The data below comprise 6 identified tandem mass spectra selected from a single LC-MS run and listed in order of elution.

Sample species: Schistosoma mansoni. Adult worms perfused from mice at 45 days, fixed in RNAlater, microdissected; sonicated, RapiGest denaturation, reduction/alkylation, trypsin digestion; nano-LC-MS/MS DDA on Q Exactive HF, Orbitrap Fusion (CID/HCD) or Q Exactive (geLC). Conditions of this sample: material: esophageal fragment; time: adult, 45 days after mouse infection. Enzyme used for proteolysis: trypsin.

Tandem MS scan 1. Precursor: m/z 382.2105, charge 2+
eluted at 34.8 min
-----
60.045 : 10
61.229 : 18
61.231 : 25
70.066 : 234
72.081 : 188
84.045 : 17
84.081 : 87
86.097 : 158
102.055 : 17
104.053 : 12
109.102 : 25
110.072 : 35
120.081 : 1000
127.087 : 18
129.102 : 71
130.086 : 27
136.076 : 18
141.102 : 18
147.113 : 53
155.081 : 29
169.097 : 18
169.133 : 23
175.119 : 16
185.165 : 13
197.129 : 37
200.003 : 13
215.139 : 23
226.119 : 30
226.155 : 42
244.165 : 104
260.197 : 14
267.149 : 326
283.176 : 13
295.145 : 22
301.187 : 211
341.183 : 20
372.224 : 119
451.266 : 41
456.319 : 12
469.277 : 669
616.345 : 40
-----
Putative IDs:
  FFPAGPK (confidence 99%)
Formula: C39H54N8O8; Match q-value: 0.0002
Assignments:
70.066: imm. P
84.081: imm. K-NH3
120.081: imm. F
127.087: int. GP-CO
129.102: y1-H2O
130.086: y1-NH3
141.102: int. PA-CO
147.113: y1
155.081: int. GP
169.097: int. PA
226.119: int. PAG
226.155: y2-H2O
244.165: y2
267.149: a2
283.176: y3-H2O
295.145: b2
301.187: y3
372.224: y4
469.277: y5
616.345: y6

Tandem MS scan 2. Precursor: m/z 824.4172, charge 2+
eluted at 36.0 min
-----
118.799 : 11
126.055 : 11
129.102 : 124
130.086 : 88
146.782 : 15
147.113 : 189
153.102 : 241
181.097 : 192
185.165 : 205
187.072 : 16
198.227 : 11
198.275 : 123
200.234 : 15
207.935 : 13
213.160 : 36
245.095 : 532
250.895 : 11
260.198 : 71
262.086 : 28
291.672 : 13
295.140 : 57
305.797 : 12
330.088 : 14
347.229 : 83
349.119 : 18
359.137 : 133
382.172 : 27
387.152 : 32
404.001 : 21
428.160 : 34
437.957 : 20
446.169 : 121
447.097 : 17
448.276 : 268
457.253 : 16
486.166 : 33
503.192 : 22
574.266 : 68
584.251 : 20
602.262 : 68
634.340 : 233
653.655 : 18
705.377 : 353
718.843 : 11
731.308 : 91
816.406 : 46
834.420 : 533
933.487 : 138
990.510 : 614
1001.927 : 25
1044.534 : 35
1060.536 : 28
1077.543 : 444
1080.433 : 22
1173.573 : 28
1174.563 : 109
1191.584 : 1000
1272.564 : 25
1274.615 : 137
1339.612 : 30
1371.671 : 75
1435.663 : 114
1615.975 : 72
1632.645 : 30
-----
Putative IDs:
  VLPM[Oxidation]NSGVEAGETSIK (confidence 99%)
Formula: C69H118N18O26S; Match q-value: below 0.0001
Assignments:
129.102: y1-H2O
130.086: y1-NH3
147.113: y1
185.165: a2
187.072: int. GE
213.160: b2
245.095: int. PM[Oxidation]
260.198: y2
262.086: int. M[Oxidation]N
347.229: y3
349.119: int. M[Oxidation]NS
359.137: int. PM[Oxidation]N
387.152: int. EAGE
446.169: int. PM[Oxidation]NS
448.276: y4
503.192: int. PM[Oxidation]NSG
602.262: int. PM[Oxidation]NSGV
634.340: y6
705.377: y7
816.406: y8-H2O
834.420: y8
933.487: y9
990.510: y10
1077.543: y11
1173.573: y12-H2O
1174.563: y12-NH3
1191.584: y12
1274.615: y13-CH4SO
1371.671: y14-CH4SO
1435.663: y14

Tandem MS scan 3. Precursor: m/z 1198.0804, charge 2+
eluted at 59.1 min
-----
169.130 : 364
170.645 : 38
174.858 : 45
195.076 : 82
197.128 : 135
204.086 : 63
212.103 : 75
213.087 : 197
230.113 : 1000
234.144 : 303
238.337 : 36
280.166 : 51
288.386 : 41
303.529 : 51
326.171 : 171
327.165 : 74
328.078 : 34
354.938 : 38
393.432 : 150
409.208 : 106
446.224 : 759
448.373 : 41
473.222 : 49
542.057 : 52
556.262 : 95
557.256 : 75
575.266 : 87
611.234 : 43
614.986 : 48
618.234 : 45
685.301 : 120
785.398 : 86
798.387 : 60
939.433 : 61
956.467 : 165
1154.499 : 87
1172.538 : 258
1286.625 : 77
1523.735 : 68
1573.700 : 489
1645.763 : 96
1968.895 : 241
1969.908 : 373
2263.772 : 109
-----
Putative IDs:
  TQPVPDLTEEITDNGPIEPDSK (confidence 90%)
Formula: C102H163N25O41; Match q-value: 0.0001
Assignments:
197.128: int. PV
212.103: b2-H2O
213.087: b2-NH3
230.113: b2
234.144: y2
326.171: int. PDL
327.165: b3
409.208: b4-NH3
446.224: y4
473.222: int. LTEE
556.262: int. PDLTE
557.256: y5-H2O
575.266: y5
685.301: int. PDLTEE
785.398: y7
939.433: y9-NH3
956.467: y9
1172.538: y11
1969.908: y18

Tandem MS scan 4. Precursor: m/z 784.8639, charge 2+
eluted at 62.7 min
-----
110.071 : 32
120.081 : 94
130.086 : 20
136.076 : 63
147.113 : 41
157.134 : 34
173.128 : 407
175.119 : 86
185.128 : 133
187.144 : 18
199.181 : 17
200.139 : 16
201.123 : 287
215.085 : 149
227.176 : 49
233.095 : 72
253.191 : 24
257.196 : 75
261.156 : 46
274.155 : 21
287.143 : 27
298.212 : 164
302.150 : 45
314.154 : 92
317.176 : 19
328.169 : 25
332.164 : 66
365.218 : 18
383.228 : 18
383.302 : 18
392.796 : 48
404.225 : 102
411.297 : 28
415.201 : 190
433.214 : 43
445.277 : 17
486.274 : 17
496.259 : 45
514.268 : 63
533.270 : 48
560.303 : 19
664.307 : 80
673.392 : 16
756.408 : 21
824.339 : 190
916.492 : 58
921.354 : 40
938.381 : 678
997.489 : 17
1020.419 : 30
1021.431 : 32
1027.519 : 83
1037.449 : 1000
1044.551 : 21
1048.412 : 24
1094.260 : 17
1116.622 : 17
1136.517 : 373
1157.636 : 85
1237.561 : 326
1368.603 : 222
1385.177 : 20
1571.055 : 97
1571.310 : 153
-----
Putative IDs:
  SIMTVVNC[Carbamidomethyl]MESAAR (confidence 99%)
Formula: C62H109N19O22S3; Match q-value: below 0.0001
Assignments:
173.128: a2
175.119: y1
201.123: b2
215.085: int. MT-H2O
233.095: int. MT
314.154: b3-H2O
332.164: b3
404.225: y4
415.201: b4-H2O
433.214: b4
514.268: b5-H2O
533.270: y5
664.307: y6
824.339: y7
921.354: y8-NH3
938.381: y8
1020.419: y9-NH3
1021.431: y9-NH3 13C
1037.449: y9
1136.517: y10
1237.561: y11
1368.603: y12
Probable second peptide in the scan: LALLIQNQLDAINK (2+, m/z 783.97): y1 147.113, b2 185.128, y2 261.156, b3 298.212, b4 411.297, y4 445.277, y5 560.303, y6 673.392

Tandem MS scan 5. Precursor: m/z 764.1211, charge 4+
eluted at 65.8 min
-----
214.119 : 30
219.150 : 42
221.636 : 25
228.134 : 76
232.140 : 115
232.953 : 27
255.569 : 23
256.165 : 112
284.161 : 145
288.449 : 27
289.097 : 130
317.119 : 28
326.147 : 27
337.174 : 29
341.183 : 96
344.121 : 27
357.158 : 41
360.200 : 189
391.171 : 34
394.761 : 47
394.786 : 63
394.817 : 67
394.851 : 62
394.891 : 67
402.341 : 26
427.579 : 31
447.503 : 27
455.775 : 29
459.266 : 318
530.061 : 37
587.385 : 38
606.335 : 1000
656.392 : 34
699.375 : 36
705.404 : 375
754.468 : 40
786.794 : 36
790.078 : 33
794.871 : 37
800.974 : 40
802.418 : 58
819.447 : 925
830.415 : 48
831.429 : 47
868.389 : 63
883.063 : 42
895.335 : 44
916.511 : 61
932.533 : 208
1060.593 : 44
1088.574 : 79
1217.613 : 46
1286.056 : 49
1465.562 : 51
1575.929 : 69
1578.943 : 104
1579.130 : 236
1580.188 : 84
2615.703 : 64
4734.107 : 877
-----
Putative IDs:
  [Acetyl]-AGIGM[Oxidation]ANETHHVIDTEVC[Carbamidomethyl]QLNVFVQGR (confidence 90%)
Formula: C129H205N39O43S2; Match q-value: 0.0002
Assignments:
214.119: int. NV
228.134: int. LN
232.140: y2
256.165: a3
284.161: b3
289.097: int. C[Carbamidomethyl]Q
341.183: b4
360.200: y3
459.266: y4
606.335: y5
705.404: y6
802.418: y7-NH3
819.447: y7
932.533: y8
1060.593: y9

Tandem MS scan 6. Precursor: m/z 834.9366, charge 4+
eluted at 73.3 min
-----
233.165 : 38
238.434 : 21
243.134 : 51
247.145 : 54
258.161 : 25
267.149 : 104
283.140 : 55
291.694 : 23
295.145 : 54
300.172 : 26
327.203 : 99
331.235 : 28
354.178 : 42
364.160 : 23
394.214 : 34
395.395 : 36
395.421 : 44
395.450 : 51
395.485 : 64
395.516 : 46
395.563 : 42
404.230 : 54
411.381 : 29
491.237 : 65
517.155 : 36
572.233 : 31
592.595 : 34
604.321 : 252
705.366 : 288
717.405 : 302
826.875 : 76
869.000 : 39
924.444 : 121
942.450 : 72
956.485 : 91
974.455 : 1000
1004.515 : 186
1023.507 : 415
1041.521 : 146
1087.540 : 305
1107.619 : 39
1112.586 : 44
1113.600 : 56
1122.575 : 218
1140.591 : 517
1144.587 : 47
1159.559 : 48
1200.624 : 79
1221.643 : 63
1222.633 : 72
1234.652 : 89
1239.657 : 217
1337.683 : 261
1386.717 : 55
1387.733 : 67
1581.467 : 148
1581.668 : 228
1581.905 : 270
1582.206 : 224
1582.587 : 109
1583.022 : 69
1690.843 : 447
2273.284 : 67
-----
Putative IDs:
  EITSERPEVVVFFIPNAAHLIPSEEQWAK (confidence 90%)
Formula: C154H234N38O45; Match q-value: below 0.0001
Assignments:
243.134: b2
247.145: int. VF
267.149: int. FF-CO
283.140: int. PNA
295.145: int. FF
354.178: int. PNAA
394.214: int. VFF
404.230: y3
491.237: int. PNAAH
604.321: int. PNAAHL
924.444: b8-H2O
942.450: b8
956.485: b17-NH3(2+)
974.455: y8
1023.507: b9-H2O
1041.521: b9
1087.540: y9
1112.586: a10
1122.575: b10-H2O
1140.591: b10
1200.624: y10
1221.643: b11-H2O
1222.633: b11-NH3
1239.657: b11
1337.683: y11
1386.717: b12
1690.843: y15